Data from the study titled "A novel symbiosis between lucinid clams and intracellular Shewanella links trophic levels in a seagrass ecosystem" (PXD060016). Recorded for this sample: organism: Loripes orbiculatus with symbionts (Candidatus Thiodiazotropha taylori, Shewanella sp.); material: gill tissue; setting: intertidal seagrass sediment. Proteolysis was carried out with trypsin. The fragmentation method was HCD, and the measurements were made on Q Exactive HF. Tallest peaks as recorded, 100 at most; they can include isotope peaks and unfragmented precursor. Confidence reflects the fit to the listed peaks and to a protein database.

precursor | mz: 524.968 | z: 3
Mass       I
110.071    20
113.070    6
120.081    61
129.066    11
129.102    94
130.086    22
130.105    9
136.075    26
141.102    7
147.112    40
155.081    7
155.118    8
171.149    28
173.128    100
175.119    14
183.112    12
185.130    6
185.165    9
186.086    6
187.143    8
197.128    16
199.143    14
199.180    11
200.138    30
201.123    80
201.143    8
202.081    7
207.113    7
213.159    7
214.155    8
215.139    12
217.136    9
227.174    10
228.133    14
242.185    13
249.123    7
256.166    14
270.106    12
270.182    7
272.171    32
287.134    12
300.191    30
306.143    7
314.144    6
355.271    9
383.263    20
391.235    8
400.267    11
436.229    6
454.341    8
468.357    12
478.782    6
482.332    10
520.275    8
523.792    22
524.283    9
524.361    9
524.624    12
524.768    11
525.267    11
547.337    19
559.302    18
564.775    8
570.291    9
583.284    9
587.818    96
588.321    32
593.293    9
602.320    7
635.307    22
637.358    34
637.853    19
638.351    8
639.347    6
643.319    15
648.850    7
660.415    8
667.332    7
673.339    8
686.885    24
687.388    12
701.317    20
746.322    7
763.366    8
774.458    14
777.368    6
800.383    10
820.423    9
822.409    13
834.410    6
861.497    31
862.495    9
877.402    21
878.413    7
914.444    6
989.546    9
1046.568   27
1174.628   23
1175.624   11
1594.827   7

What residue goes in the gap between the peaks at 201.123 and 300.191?
The gap equals 99.068 and corresponds to valine (V), which has a residue mass of 99.068.

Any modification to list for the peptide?
No modification to report.

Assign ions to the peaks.
175.119 y1+; 272.171 y2+; 400.267 y3+; 547.337 y4+; 660.415 y5+; 774.458 y6+; 861.497 y7+; 989.546 y9+; 1046.568 y10+; 559.302 y11++; 1174.628 y12+; 587.818 y12++; 637.358 y13++; 686.885 y14++; 201.123 b2+; 300.191 b3+; 183.112 b2-H2O+; 173.128 a2+; 129.066 int GA; 171.149 int VV-CO; 186.086 int GAG; 199.143 int VV; 200.138 int NI-CO; 202.081 int SN; 228.133 int NI; 256.166 int VVG; 120.081 immonium F; 201.143 int NI-CO isotope; 588.321 y12++ isotope; 687.388 y14++ isotope; 862.495 y7+ isotope; 1175.624 y12+ isotope

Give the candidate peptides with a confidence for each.
TVVVGAGGASNIFKPR
Conf.: confident, 99%

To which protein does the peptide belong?
Adenylyl-sulfate reductase subunit alpha (aprA, A0A9E4N5I0, Candidatus Thiodiazotropha), residues 191 to 206.

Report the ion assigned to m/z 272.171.
The ion y2+ accounts for m/z 272.171: the last 2 residues (PR), charge 1+.